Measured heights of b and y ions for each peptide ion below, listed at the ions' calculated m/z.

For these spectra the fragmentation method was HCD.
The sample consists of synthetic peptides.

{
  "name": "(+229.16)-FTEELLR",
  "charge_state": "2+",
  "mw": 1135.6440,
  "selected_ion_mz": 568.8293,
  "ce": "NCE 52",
  "ms2": [[175.1190,100.0,"y1"],[288.2030,9.0,"y2"],[377.2386,24.0,"b1"],[401.2871,10.0,"y3"],[478.2863,18.0,"b2"],[530.3297,5.0,"y4"],[607.3289,32.0,"b3"],[659.3723,2.0,"y5"],[736.3715,19.0,"b4"],[760.4199,2.0,"y6"]]
}

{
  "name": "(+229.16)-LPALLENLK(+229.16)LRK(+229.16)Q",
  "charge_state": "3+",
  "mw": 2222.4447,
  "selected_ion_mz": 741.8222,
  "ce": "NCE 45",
  "ms2": [[147.0764,9.0,"y1"],[343.2543,100.0,"b1"],[440.3070,11.0,"b2"],[504.3343,11.0,"y2"],[511.3441,17.0,"b3"],[622.4344,5.0,"y6(2+)"],[624.4282,14.0,"b4"],[660.4354,7.0,"y3"],[679.4558,8.0,"y7(2+)"],[737.5123,5.0,"b5"],[773.5195,5.0,"y4"],[857.0612,9.0,"y10(2+)"],[941.1061,29.0,"y12(2+)"],[1486.9470,7.0,"y8"],[1600.0310,5.0,"y9"]]
}

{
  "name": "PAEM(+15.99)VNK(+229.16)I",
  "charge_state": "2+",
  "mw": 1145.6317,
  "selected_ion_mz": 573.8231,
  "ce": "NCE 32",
  "ms2": [[169.0972,36.0,"b2"],[298.1397,49.0,"b3"],[445.1751,40.0,"b4"],[489.3598,36.0,"y2"],[508.2758,62.0,"b7(2+)"],[544.2436,21.0,"b5"],[603.4027,100.0,"y3"],[702.4711,68.0,"y4"],[849.5065,18.0,"y5"],[978.5491,24.0,"y6"],[1049.5863,18.0,"y7"]]
}

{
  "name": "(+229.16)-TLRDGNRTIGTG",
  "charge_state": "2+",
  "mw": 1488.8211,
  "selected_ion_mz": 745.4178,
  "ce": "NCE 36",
  "ms2": [[177.0870,5.7,"y2"],[234.1084,2.9,"y3"],[331.2179,11.4,"b1"],[444.3019,8.6,"b2"],[521.8014,25.7,"b7(2+)"],[523.7705,5.7,"y10(2+)"],[572.3253,5.7,"b8(2+)"],[580.3126,8.6,"y11(2+)"],[600.4031,14.3,"b3"],[604.3413,5.7,"y6"],[628.8672,5.7,"b9(2+)"],[657.3780,8.6,"b10(2+)"],[707.9019,5.7,"b11(2+)"],[718.3842,5.7,"y7"],[772.4515,5.7,"b5"],[775.4057,100.0,"y8"],[886.4944,8.6,"b6"],[890.4326,22.9,"y9"]]
}

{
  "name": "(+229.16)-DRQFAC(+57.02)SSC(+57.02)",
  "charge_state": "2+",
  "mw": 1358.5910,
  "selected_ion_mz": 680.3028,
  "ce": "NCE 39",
  "ms2": [[179.0485,100.0,"y1"],[266.0805,46.0,"y2"],[345.1971,24.0,"b1"],[353.1125,8.0,"y3"],[388.7163,14.0,"b4(2+)"],[424.2348,16.0,"b5(2+)"],[501.2982,13.0,"b2"],[504.2502,29.0,"b6(2+)"],[513.1432,6.0,"y4"],[547.7662,16.0,"b7(2+)"],[591.2822,12.0,"b8(2+)"],[629.3568,3.0,"b3"],[776.4252,7.0,"b4"],[847.4623,9.0,"b5"],[1007.4930,2.0,"b6"],[1015.4084,13.0,"y8"],[1094.5250,3.0,"b7"]]
}

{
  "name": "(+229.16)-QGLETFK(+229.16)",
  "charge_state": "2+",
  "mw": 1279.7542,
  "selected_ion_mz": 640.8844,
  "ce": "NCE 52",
  "ms2": [[358.2288,100.0,"b1"],[376.2757,37.0,"y1"],[415.2502,93.0,"b2"],[523.3442,15.0,"y2"],[528.3343,30.0,"b3"],[624.3918,9.0,"y3"],[657.3769,25.0,"b4"],[753.4344,3.0,"y4"],[758.4246,3.0,"b5"],[866.5185,1.0,"y5"],[923.5400,1.0,"y6"]]
}

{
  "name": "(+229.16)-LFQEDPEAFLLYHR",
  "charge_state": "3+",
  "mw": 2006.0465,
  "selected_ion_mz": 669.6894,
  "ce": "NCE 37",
  "ms2": [[175.1190,28.0,"y1"],[312.1779,11.0,"y2"],[343.2543,29.0,"b1"],[351.2083,3.0,"y5(2+)"],[475.2412,29.0,"y3"],[490.3227,39.0,"b2"],[573.3087,2.0,"y9(2+)"],[588.3253,38.0,"y4"],[618.3813,33.0,"b3"],[701.4093,33.0,"y5"],[747.4238,22.0,"b4"],[848.4777,32.0,"y6"],[862.4508,100.0,"b5"],[919.5148,37.0,"y7"],[959.5035,2.0,"b6"],[1048.5575,11.0,"y8"],[1088.5461,11.0,"b7"],[1145.6102,15.0,"y9"],[1159.5833,10.0,"b8"],[1306.6517,4.0,"b9"]]
}

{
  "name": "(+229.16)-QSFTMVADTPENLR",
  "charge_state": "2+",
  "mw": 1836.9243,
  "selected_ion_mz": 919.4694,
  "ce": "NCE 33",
  "ms2": [[175.1190,22.0,"y1"],[288.2030,3.0,"y2"],[358.2288,31.0,"b1"],[402.2459,14.0,"y3"],[445.2608,20.0,"b2"],[531.2885,2.0,"y4"],[592.3292,17.0,"b3"],[628.3413,16.0,"y5"],[693.3769,26.0,"b4"],[729.3890,100.0,"y6"],[824.4174,30.0,"b5"],[844.4159,8.0,"y7"],[915.4531,15.0,"y8"],[923.4858,22.0,"b6"],[994.5229,9.0,"b7"],[1014.5214,7.0,"y9"],[1109.5498,57.0,"b8"],[1145.5619,11.0,"y10"],[1210.5975,15.0,"b9"],[1246.6096,11.0,"y11"],[1393.6780,8.0,"y12"],[1436.6929,3.0,"b11"],[1480.7101,19.0,"y13"]]
}